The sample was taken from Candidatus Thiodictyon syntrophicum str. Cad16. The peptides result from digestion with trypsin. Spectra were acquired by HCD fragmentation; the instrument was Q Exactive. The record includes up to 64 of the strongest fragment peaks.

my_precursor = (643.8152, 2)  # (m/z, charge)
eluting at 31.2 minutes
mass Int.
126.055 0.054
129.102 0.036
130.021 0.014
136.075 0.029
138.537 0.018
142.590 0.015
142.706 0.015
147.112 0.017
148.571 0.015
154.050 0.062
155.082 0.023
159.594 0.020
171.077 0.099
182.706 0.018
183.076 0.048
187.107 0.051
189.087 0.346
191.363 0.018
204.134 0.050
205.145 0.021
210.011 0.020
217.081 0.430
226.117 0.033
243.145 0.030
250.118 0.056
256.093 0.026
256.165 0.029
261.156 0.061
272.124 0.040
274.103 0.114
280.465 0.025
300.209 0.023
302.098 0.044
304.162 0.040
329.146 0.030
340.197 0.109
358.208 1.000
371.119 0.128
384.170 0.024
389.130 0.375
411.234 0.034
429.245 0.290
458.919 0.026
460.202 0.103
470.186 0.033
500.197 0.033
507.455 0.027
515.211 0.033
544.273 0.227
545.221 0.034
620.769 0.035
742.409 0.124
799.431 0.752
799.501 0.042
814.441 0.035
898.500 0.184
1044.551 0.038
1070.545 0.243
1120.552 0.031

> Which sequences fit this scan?
SEGDVGVVDAPGGK
Assignment confidence: 99%

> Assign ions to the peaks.
- 129.102: y1-18
- 147.112: y1
- 155.082: internal PG
- 187.107: y2-17
- 189.087: a2
- 204.134: y2
- 217.081: b2
- 226.117: internal APG
- 243.145: y3-18
- 256.093: b3-18
- 256.165: internal VGV
- 261.156: y3
- 272.124: internal GDV
- 274.103: b3
- 302.098: internal EGD
- 329.146: internal GDVG
- 340.197: y4-18
- 358.208: y4
- 371.119: b4-18
- 389.130: b4
- 429.245: y5
- 470.186: b5-18
- 544.273: y6
- 545.221: b6
- 742.409: y8
- 799.431: y9
- 898.500: y10
- 1070.545: y12

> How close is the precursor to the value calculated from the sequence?
That is an error of +0.7 ppm, since the calculated m/z is 643.8148.

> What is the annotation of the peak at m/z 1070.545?
Identity of m/z 1070.545: y12 - the last 12 residues (GDVGVVDAPGGK), charge 1+.

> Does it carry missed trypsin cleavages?
It has none.

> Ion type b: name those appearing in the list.
b2, b3, b4 and b6.